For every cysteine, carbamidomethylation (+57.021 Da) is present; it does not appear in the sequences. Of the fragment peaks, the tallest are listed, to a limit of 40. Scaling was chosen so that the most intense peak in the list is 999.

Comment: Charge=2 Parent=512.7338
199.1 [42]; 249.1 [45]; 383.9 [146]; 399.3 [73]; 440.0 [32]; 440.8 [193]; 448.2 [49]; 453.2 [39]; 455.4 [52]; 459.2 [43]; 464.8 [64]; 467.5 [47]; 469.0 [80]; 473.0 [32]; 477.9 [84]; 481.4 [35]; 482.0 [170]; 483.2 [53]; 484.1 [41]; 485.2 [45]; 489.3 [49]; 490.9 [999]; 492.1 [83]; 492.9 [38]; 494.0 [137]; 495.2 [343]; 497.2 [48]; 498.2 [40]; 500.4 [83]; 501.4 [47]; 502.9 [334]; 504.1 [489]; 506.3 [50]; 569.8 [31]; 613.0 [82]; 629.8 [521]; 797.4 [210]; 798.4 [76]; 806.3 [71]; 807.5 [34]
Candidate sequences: {"ES(ph)VGFLHR": "98%"}
Modifications: phosphorylation on S2
Chemical formula: C42H66N13O15P
Calculated monoisotopic mass: 1023.4539 Da
Precursor mass error: -0.8 ppm
Backbone bonds with an ion: 1 of 7
Organism: Mus musculus
Precursor neutral mass: 1023.453 Da
Order taken from the database: E1-G4, F5-R8
Peak assignments: {"199.1": "b2-98", "399.3": "y7-98^2", "453.2": "b4", "504.1": "precursor-18^2", "797.4": "y7-98", "798.4": "y7-98+i"}

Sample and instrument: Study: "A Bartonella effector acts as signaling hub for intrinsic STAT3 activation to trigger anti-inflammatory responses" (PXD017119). Species sampled: Mus musculus. Experimental condition: strain: JAWS II; extract: TiO2 phosphopeptide enrichment. Note that the instrument was LTQ Orbitrap Elite. Expect fragment mass errors of up to 0.5 m/z.